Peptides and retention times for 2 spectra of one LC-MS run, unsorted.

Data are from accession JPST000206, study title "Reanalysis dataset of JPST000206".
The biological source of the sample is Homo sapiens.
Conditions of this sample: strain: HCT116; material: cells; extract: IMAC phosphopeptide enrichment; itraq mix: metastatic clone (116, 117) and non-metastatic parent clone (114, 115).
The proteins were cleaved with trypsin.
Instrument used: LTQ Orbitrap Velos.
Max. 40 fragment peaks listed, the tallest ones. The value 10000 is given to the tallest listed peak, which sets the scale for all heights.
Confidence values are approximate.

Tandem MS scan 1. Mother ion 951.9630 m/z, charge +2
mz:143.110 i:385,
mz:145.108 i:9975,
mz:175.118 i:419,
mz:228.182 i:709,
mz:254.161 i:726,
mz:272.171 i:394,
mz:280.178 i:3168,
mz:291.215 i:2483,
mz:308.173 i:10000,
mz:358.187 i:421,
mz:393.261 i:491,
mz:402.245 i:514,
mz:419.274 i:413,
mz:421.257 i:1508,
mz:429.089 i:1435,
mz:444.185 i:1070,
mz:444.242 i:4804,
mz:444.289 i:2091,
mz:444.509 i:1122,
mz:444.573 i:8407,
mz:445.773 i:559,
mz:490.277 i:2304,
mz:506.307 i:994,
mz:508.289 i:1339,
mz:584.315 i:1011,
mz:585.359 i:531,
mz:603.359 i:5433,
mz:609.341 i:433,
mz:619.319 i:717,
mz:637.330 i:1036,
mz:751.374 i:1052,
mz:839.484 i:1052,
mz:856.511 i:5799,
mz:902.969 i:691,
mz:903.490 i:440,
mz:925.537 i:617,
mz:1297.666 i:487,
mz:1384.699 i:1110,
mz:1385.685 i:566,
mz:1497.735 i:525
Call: (itraq4)-YISENES(ph)PRPSQK(itraq4)
How sure: near certain, 99%
Fragment ions: b(1) at 308.173, whole tag at 145.108, y(6) at 856.511, y(4) at 603.359, a(1) at 280.178, y(1) at 291.215, b(3)-H2O at 490.277, b(2) at 421.257, b(3) at 508.289, y(11)-H3PO4 at 1384.699, b(5) at 751.374, y(6)-NH3 at 839.484, b(4) at 637.330, y(3) at 506.307, PR internal at 254.161, b(4)-H2O at 619.319, prec-H3PO4++ at 902.969, y(7)-H3PO4 at 925.537, y(11)-H3PO4 13C at 1385.685, y(2)-NH3 at 402.245, a(2) at 393.261, y(10)-H3PO4 at 1297.666, a(4) at 609.341, y(2) at 419.274
RT: 31.5 min

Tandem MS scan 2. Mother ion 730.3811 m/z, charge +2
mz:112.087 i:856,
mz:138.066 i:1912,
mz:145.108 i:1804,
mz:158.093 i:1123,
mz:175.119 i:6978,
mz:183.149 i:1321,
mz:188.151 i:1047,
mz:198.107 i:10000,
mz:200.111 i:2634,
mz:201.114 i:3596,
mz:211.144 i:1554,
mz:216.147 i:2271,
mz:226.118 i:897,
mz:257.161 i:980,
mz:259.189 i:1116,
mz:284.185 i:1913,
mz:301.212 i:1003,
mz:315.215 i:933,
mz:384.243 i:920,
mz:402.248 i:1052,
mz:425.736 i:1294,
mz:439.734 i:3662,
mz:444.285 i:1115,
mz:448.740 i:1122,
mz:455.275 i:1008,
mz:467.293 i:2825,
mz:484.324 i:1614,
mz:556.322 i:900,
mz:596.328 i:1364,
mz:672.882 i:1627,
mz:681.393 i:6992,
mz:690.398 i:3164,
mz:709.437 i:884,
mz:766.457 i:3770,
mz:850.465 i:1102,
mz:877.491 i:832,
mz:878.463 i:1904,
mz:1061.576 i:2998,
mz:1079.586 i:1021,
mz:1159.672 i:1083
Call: (itraq4)-RPS(ph)EGPQPLVR
How sure: near certain, 99%
Fragment ions: prec-H3PO4++ at 681.393, y(1) at 175.119, y(7) at 766.457, b(7)-H3PO4++ at 439.734, y(10)-H3PO4 at 1061.576, b(7)-H3PO4 at 878.463, whole tag at 145.108, y(4) at 484.324, PL internal at 211.144, b(4)-H3PO4 at 596.328, PL-CO internal at 183.149, y(1)-NH3 at 158.093, b(1) at 301.212, y(2)-NH3 at 257.161, PQ internal at 226.118, y(6) at 709.437, immonium R-NH3 at 112.087, y(8)-H2O at 877.491
RT: 29.4 min